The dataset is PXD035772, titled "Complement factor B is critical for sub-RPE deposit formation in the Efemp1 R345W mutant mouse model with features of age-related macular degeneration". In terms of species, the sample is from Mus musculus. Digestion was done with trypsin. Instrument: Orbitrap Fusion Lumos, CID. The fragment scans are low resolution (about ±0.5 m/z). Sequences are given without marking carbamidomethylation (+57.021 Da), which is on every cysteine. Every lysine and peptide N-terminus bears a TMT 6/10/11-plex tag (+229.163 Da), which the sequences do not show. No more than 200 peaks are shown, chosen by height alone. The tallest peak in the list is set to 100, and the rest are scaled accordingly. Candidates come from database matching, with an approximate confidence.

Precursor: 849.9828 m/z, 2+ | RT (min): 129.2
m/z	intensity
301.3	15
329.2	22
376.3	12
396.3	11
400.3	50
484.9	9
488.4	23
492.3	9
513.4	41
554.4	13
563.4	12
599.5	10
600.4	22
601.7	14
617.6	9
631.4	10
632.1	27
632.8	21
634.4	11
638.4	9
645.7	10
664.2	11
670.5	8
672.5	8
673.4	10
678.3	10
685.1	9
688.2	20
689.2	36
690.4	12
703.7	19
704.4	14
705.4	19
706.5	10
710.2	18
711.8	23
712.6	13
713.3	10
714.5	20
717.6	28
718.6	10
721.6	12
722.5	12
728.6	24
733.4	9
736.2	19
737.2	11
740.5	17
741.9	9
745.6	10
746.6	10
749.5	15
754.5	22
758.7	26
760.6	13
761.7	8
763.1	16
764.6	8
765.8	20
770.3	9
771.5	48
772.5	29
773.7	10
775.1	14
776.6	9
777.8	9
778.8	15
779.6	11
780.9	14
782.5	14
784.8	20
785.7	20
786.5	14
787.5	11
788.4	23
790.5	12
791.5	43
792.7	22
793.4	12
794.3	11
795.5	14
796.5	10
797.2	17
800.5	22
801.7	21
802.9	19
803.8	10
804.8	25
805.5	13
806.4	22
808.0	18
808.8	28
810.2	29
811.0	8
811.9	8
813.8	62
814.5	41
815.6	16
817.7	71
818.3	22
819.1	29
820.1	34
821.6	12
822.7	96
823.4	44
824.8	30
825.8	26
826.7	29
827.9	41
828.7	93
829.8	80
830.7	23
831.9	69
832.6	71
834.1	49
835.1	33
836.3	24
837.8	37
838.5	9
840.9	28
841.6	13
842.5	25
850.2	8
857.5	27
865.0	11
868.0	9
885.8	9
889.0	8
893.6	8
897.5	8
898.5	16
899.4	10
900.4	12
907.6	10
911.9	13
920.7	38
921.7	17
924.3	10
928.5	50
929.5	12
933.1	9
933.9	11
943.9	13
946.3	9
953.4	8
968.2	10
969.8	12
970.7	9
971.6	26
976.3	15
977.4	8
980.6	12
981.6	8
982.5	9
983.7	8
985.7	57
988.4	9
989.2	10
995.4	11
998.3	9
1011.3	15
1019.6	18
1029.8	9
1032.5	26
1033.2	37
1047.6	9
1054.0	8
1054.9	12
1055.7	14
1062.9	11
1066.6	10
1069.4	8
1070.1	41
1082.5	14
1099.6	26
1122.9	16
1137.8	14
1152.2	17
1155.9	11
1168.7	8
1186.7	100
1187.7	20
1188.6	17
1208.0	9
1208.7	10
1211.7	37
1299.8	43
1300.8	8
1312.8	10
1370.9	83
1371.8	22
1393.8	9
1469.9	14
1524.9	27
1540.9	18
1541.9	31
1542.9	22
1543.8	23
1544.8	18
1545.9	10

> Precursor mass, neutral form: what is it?
1697.951 Da, which is the difference m/z − 1.00728 multiplied by 2.

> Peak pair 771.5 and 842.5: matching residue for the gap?
The spacing of 71.0 matches alanine (A), whose residue mass is 71.0.

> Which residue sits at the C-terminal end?
Residue: arginine (R).

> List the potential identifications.
VALSQEAGPETVLR
Certainty: 99%

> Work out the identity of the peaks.
1186.7 -> y11 | 1370.9 -> y13 | 985.7 -> b8 | 928.5 -> b7 | 400.3 -> b2 | 771.5 -> y7 | 1299.8 -> y12 | 513.4 -> b3 | 1211.7 -> b10 | 772.5 -> y7 isotope | 1524.9 -> b13 | 857.5 -> b6 | 1099.6 -> y10 | 971.6 -> y9 | 842.5 -> y8 | 488.4 -> y4 | 1371.8 -> y13 isotope | 329.2 -> b1 | 600.4 -> b4 | 714.5 -> y6 | 1187.7 -> y11 isotope | 301.3 -> a1 | 929.5 -> b7 isotope | 1393.8 -> b12-H2O | 1300.8 -> y12 isotope

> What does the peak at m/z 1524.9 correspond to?
m/z 1524.9 = b13; the first 13 residues (VALSQEAGPETVL), charge 1+.

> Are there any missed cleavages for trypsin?
None.

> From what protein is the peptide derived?
RUS family member 1 (Rusf1, Q91W34), residues 365 to 378.

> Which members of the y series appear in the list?
y4, y6, y7, y8, y9, y10, y11, y12 and y13.